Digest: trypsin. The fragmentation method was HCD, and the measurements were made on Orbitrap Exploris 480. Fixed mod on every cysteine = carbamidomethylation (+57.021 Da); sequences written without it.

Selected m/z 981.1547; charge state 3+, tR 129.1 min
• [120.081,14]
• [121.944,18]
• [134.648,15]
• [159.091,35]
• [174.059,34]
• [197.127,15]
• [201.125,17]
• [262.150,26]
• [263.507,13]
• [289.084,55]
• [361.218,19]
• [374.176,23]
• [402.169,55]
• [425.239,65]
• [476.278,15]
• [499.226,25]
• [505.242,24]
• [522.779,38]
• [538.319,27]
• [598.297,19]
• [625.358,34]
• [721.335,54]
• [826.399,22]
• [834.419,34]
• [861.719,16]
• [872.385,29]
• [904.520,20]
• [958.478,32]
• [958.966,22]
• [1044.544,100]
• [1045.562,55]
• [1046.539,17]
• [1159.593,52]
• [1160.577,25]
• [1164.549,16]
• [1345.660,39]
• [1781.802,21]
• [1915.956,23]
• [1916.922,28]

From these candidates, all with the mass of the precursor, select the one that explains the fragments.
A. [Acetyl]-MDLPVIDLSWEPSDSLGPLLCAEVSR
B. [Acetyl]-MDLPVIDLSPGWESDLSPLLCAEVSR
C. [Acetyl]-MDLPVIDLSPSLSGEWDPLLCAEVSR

Answer: C

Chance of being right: 99%
Annotation:
159.091 → imm. W
174.059 → b1
197.127 → int(PV)
201.125 → int(LS)
262.150 → y2
289.084 → b2
361.218 → y3
374.176 → a3
402.169 → b3
425.239 → int(DLPV)
499.226 → b4
522.779 → y9++
598.297 → b5
625.358 → int(PVIDLS)
721.335 → y6
826.399 → b7
834.419 → y7
958.478 → y17++
1044.544 → y9
1159.593 → y10
1345.660 → y11
1915.956 → y17